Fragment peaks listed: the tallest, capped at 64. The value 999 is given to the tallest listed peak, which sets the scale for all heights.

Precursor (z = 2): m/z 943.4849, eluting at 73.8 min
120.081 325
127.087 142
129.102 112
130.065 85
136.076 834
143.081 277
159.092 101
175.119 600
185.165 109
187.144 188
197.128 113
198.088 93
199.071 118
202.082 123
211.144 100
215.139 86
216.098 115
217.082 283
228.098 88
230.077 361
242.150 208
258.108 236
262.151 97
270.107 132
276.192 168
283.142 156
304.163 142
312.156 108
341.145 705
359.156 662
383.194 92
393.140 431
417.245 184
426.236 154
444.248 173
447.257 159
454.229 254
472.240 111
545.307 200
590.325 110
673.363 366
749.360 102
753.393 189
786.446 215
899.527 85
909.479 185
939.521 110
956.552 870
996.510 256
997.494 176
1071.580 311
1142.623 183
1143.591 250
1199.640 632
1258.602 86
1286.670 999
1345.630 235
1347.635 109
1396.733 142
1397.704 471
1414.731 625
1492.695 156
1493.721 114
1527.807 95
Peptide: AADTIQSGADGLIQQLER
Assignment confidence: confident
Theoretical neutral mass: 1884.9541 Da; Precursor mass error: +0.6 ppm; Intensity explained: 62%; Cleavages seen: 16 of 17; Protein: Signal transducer and activator of transcription (PTSG_04084, F2U6J4); Residues whose order the peaks leave open: none
Peak labels:
| m/z | ion |
|---|---|
| 143.081 | b2+ |
| 175.119 | y1+ |
| 187.144 | internal TI-CO |
| 197.128 | internal TI-H2O |
| 198.088 | internal QS-H2O |
| 199.071 | internal DT-H2O |
| 215.139 | internal TI |
| 216.098 | internal QS |
| 217.082 | internal DT |
| 242.150 | internal IQ |
| 258.108 | b3+ |
| 304.163 | y2+ |
| 341.145 | b4-H2O+ |
| 359.156 | b4+ |
| 417.245 | y3+ |
| 444.248 | a5+ |
| 454.229 | b5-H2O+ |
| 472.240 | b5+ |
| 545.307 | y4+ |
| 673.363 | y5+ |
| 786.446 | y6+ |
| 899.527 | y7+ |
| 939.521 | y8-NH3+ |
| 956.552 | y8+ |
| 1071.580 | y9+ |
| 1142.623 | y10+ |
| 1199.640 | y11+ |
| 1286.670 | y12+ |
| 1397.704 | y13-NH3+ |
| 1414.731 | y13+ |
| 1527.807 | y14+ |

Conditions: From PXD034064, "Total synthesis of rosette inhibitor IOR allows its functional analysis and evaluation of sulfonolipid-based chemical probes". Digest: trypsin.